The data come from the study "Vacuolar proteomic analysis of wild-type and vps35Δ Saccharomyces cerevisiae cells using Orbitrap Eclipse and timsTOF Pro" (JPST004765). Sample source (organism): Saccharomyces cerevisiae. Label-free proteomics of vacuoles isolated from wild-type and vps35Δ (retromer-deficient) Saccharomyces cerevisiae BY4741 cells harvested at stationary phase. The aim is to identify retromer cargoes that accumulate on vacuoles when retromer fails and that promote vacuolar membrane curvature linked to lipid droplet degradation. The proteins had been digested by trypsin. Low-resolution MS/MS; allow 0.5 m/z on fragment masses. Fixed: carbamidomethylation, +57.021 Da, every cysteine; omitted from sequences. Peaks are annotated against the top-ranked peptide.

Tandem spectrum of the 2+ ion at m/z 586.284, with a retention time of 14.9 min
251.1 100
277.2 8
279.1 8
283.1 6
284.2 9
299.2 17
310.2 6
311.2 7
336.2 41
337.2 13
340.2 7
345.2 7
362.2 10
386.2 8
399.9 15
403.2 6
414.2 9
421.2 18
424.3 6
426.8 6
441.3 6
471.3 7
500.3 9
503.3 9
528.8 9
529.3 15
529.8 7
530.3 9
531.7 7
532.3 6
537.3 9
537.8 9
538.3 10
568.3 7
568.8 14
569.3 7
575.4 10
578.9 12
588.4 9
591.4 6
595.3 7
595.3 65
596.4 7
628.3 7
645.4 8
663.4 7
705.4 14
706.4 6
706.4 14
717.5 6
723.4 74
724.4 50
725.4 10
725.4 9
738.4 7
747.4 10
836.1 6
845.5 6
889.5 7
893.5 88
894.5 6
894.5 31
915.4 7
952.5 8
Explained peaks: 310.2: y2 +YK; 538.3: y4 +DL; 595.3: y5 +G; 723.4: y6 +Q; 362.2: y6^2; 893.5: y8 +GL; 528.8: y9^2 +Y; 279.1: b2 +DY; 336.2: b3 +G; 705.4: y6-18; 706.4: y6-17; 251.1: a2; 421.2: a4; 596.4: y5+i; 894.5: y8+i
Rank 1: DYGLQGDLYK
Reliability: 99%
Mods: none | Formula: C53H78N12O18 | Matched intensity: 50% | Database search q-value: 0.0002 | Source protein: Probable electron transfer flavoprotein subunit alpha, mitochondrial (AIM45, Q12480) | Taxon: Saccharomyces cerevisiae